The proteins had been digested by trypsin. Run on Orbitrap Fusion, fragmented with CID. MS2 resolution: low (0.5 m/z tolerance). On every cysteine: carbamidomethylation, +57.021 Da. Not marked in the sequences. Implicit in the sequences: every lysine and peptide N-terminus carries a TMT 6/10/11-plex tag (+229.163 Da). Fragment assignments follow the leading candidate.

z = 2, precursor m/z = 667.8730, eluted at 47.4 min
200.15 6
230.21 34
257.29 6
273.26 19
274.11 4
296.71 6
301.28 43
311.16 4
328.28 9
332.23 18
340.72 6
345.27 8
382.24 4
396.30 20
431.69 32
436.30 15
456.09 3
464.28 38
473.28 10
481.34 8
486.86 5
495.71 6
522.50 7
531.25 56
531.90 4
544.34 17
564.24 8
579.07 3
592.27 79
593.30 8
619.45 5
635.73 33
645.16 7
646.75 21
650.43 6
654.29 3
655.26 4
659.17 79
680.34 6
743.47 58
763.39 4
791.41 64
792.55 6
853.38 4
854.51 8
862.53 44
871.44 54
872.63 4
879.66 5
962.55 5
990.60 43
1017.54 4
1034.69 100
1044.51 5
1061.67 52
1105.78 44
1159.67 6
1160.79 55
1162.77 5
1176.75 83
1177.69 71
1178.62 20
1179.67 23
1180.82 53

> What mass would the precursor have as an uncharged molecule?
Applying (m/z − 1.00728) × 2 yields 1333.731 Da.

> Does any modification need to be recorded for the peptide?
Modifications to report: none.

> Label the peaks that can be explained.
[(345.27, "y3 +AVR"), (473.28, "y4 +Q"), (544.34, "y5 +A"), (743.47, "y7 +AQ"), (871.44, "y8 +Q"), (1034.69, "y9 +Y"), (301.28, "b1 +A"), (464.28, "b2 +Y"), (592.27, "b3 +Q"), (791.41, "b5 +AQ"), (862.53, "b6 +A"), (990.60, "b7 +Q"), (1061.67, "b8 +A"), (1160.79, "b9 +V"), (257.29, "y2-NH3"), (328.28, "y3-NH3"), (854.51, "y8-NH3"), (1017.54, "y9-NH3"), (1044.51, "b8-NH3"), (273.26, "a1"), (436.30, "a2"), (564.24, "a3"), (962.55, "a7"), (659.17, "parent-H2O(2+)"), (593.30, "b3 iso1"), (792.55, "b5 iso1"), (872.63, "y8 iso1")]

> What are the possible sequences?
AYQAQAQAVR
Estimated probability: 99%

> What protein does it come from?
Vacuolar protein sorting protein vps66 (PAPYR_4322, A0ABQ8UMA7), residues 390 to 399.

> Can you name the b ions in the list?
b1, b2, b3, b5, b6, b7, b8 and b9.